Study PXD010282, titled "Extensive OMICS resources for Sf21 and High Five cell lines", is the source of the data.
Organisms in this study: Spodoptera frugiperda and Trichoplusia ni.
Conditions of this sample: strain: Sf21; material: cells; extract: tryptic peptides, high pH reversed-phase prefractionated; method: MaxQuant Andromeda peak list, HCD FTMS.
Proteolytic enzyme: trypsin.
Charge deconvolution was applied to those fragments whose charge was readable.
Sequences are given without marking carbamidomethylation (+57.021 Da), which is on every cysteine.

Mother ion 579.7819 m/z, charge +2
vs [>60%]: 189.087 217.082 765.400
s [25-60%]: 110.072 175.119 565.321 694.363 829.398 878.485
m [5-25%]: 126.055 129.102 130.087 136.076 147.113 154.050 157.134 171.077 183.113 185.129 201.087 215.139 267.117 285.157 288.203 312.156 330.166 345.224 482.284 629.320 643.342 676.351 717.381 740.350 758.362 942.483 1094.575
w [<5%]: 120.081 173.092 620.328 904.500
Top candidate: SEIAEM(+15.99)HGIR
Conf.: near certain, 99%
Runners-up: nothing close
Mods: oxidation on M6
Monoisotopic mass: 1157.5499 Da
Intensity explained: 80%
Backbone bonds with an ion: 8 of 9
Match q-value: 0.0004
Residues the ladder does not order: S1-E2
Ion assignments: [(175.119, "y1"), (288.203, "y2"), (345.224, "y3"), (482.284, "y4"), (629.320, "y5"), (758.362, "y6"), (829.398, "y7"), (942.483, "y8"), (217.082, "b2"), (330.166, "b3"), (565.321, "y5-CH4SO"), (694.363, "y6-CH4SO"), (740.350, "y6-H2O"), (765.400, "y7-CH4SO"), (878.485, "y8-CH4SO"), (312.156, "b3-H2O"), (189.087, "a2"), (157.134, "int. IA-CO"), (173.092, "int. AE-CO"), (185.129, "int. IA"), (201.087, "int. AE"), (110.072, "imm(H)")]